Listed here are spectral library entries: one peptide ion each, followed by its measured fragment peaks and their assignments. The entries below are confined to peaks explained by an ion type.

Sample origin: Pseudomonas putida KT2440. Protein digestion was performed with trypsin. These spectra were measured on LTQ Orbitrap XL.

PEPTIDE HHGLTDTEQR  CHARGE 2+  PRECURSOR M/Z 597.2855
110.071 77 immonium H
175.120 6 y(1)
195.087 6 int HG
247.129 9 a(2)
275.125 82 b(2)
303.178 20 y(2)
528.756 100 y(9)(2+)
533.265 13 y(4)
588.281 10 prec-H2O(2+)
749.335 9 y(6)
862.431 5 y(7)
919.447 100 y(8)
1056.510 9 y(9)
Confidence: 99%

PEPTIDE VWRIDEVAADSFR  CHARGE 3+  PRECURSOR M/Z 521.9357
120.081 29 immonium F
175.119 17 y(1)
409.220 45 y(3)
524.245 46 y(4)
595.281 68 y(5)
666.320 71 y(6)
670.368 14 b(5)
732.861 14 y(12)(2+)
771.409 4 a(6)
799.410 100 b(6)
898.477 23 b(7)
Confidence: 99%

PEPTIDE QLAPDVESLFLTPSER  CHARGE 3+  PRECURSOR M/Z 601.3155
175.119 34 y(1)
213.085 9 int PD
242.150 8 b(2)
244.627 14 y(4)(2+)
312.153 8 int PDV
441.198 14 int PDVE
488.245 100 y(4)
589.290 90 y(5)
607.316 9 b(6)-NH3
624.329 4 b(6)
702.379 81 y(6)
822.400 19 b(8)-H2O
840.403 12 b(8)
849.446 63 y(7)
Confidence: 99%

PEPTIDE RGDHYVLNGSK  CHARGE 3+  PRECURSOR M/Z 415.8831
110.071 3 immonium H
129.102 34 y(1)-H2O
130.086 15 y(1)-NH3
136.075 100 immonium Y
147.113 21 y(1)
233.611 23 b(4)(2+)
315.142 37 b(5)(2+)
329.156 25 b(3)
364.675 13 b(6)(2+)
405.206 3 y(4)
466.216 65 b(4)
518.291 23 y(5)
617.356 20 y(6)
629.273 3 b(5)
Confidence: 99%